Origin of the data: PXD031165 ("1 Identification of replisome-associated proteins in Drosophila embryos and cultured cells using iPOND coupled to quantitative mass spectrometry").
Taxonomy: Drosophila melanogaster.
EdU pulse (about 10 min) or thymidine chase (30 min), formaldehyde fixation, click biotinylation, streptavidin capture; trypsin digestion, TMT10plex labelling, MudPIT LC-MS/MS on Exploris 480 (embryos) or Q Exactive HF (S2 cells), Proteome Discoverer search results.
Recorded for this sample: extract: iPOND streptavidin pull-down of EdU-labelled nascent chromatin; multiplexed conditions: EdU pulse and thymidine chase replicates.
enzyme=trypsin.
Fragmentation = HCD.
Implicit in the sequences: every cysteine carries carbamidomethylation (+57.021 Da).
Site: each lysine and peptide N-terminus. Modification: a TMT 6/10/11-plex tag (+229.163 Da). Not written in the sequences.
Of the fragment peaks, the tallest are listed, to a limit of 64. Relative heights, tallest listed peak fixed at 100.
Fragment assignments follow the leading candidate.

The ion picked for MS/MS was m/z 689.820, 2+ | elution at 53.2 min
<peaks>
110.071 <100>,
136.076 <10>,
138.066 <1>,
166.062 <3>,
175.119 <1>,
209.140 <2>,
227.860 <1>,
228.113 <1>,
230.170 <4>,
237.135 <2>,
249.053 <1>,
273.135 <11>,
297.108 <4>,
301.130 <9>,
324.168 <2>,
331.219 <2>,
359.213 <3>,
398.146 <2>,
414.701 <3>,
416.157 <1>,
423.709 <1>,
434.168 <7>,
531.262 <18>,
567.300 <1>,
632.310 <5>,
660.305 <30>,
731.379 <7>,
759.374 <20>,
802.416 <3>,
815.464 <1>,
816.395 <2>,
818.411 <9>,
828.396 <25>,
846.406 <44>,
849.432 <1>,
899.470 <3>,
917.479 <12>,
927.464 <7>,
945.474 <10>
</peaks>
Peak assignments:
- y2, 297.108
- y3, 434.168
- b1, 359.213
- b3, 531.262
- b4, 660.305
- b5, 759.374
- b6, 846.406
- b7, 945.474
- y3-H2O, 416.157
- b6-H2O, 828.396
- b7-H2O, 927.464
- a1, 331.219
- a4, 632.310
- a5, 731.379
- a6, 818.411
- a7, 917.479
- internal VH-CO, 209.140
- internal VH, 237.135
- internal HY-CO, 273.135
- internal HY, 301.130
- internal SVH, 324.168
- imm(H), 110.071
- imm(Y), 136.076
- intact tag, 230.170
Putative peptide: EGDEVSVHYD
Confidence: confident
PTMs: only the fixed ones | Cleavages seen: 7 of 9 | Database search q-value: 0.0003 | From protein: GM14617p (Mccc1, Q9V9T5) | Taxon: Drosophila melanogaster | Neutral mass: 1377.625 Da